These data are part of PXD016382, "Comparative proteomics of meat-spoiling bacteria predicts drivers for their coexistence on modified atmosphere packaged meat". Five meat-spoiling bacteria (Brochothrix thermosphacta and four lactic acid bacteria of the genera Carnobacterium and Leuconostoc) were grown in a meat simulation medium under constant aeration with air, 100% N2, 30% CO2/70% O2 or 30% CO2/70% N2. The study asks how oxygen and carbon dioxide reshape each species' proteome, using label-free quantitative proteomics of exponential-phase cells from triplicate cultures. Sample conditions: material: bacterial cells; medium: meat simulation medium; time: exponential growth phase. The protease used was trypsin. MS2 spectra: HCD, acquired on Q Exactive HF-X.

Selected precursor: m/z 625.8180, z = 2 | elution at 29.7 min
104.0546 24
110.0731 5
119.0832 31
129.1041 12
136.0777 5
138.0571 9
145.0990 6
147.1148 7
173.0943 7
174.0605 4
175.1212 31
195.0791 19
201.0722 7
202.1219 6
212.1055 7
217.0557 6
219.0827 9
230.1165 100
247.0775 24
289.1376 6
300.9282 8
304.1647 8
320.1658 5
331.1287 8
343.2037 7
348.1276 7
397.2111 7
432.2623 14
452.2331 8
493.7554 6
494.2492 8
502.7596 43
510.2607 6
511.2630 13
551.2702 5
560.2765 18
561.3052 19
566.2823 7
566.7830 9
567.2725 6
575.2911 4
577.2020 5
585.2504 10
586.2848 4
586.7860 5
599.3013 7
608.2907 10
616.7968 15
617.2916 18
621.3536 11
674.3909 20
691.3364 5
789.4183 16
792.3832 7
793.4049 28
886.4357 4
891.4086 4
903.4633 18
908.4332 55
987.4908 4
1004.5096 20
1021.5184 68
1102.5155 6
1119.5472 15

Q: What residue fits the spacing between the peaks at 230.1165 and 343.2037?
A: The step is 113.0872; leucine or isoleucine (L/I) has residue mass 113.0841 and matches it.

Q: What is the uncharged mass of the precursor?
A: Applying (m/z − 1.00728) × 2 yields 1249.621 Da.

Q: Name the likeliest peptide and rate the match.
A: {"TQIDGDNFGKR": 0.99}

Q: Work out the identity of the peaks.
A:
230.1165 b2
1021.5184 y9
908.4332 y8
175.1212 y1
793.4049 y7
511.2630 y9(2+)
621.3536 y5
566.7830 y10-NH3(2+)
566.2823 y10-H2O(2+)
212.1055 b2-H2O
343.2037 b3
202.1219 a2
891.4086 y8-NH3
575.2911 y10(2+)
Probably co-isolated: AMDSGDIEKER (2+, m/z 625.79): y2 304.1647, y3 432.2623, y4 561.3052, b6 577.2020, y5 674.3909, y6 789.4183